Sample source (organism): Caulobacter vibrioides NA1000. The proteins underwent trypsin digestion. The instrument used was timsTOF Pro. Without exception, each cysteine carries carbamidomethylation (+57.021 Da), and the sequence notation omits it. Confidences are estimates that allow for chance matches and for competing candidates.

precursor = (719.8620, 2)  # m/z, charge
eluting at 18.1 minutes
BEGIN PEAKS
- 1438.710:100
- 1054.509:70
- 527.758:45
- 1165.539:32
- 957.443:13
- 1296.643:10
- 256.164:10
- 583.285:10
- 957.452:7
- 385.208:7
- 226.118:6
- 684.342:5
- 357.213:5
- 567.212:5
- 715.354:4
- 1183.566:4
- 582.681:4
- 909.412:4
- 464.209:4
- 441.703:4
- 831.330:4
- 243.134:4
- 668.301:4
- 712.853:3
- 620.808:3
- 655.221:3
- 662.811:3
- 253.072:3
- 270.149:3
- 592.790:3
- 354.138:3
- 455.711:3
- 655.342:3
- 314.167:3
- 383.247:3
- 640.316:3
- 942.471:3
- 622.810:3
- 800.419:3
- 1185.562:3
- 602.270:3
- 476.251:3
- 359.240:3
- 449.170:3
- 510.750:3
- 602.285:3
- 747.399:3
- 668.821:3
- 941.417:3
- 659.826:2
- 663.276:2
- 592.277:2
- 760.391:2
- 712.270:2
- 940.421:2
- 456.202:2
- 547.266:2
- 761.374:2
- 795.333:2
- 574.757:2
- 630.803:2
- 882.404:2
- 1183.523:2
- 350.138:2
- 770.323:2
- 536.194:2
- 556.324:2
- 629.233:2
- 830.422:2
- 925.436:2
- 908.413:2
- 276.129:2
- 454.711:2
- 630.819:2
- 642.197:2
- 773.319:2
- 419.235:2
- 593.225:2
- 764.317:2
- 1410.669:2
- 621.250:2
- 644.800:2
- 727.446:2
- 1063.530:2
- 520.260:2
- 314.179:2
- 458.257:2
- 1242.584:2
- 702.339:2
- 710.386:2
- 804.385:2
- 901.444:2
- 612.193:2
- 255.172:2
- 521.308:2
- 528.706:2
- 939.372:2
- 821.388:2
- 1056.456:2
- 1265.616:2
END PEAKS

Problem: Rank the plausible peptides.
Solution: AALEPQNCTAHVK - confident

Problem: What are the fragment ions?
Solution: y3 = 383.247 | y6 = 715.354 | y8 = 957.452 | y9 = 1054.509 | y9++ = 527.758 | y10 = 1183.566 | y10++ = 592.277 | y11 = 1296.643 | y12++ = 684.342 | b3 = 256.164 | b4 = 385.208 | y8-NH3 = 940.421 | y10-H2O = 1165.539 | y10-H2O++ = 583.285 | y11-NH3++ = 640.316 | a4 = 357.213 | p = 1438.710 | int. PQ = 226.118 | int. LE = 243.134 | y8-NH3 M+1 = 941.417

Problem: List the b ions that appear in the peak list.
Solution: b3 and b4.

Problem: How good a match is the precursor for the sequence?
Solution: Calculated m/z: 719.8590; error: +4.2 ppm.

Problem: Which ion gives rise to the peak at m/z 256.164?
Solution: Peak at m/z 256.164, assigned b3: the first 3 residues (AAL), charge 1+.